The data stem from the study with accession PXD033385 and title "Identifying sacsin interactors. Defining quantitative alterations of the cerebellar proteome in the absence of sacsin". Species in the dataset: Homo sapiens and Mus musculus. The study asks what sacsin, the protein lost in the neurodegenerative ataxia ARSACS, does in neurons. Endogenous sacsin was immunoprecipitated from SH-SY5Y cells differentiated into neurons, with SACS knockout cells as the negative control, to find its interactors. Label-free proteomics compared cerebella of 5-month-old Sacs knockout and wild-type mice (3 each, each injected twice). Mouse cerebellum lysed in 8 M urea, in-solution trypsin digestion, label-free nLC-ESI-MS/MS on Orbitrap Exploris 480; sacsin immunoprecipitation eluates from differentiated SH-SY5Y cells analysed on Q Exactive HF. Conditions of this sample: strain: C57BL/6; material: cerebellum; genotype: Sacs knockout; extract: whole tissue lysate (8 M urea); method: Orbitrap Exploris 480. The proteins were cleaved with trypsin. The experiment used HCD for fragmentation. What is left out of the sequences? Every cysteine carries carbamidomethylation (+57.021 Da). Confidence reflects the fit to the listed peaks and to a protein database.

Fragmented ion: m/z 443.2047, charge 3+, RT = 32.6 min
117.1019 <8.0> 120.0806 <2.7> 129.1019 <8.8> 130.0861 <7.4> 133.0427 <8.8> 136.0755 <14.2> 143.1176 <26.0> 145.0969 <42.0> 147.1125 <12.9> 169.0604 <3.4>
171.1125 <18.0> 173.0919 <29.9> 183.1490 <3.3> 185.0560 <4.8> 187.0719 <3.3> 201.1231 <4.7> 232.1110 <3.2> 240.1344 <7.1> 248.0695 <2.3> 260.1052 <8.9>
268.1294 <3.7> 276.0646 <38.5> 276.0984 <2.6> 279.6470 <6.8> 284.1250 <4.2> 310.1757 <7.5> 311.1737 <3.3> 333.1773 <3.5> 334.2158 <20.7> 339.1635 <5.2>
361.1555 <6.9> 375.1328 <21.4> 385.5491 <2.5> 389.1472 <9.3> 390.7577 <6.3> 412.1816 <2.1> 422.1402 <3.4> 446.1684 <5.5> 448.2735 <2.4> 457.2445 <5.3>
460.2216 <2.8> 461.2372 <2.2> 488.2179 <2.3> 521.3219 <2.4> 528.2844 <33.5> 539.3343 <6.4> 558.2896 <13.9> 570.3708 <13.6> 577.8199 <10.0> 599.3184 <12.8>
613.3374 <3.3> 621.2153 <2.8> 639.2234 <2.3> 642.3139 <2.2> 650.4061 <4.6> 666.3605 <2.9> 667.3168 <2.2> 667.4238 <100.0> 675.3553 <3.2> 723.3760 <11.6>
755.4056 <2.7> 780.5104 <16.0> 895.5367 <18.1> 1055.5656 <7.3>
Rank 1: QM(+15.99)YMSLPQGEK
Probability correct: 50%
Runners-up: QMYM(+15.99)SLPQGEK (35%)
The site of the modification is ambiguous.
Interpreted peaks (first sequence): y1 +K 147.11 | y3 +GE 333.18 | y4 +Q 461.24 | y5 +P 558.29 | y5^2+ 279.65 | b2 +QM(+15.99) 276.10 | y1-H2O 129.10 | y1-NH3 130.09 | b3-NH3 422.14 | b5-H2O 639.22 | imm. Y 136.08
Further peaks fit a co-eluting peptide: VAVCDIPPRGLK (3+, m/z 442.25): b2 171.11 | y5 570.37 | y6 667.42 | y7 780.51 | y8 895.54 | y9 1055.57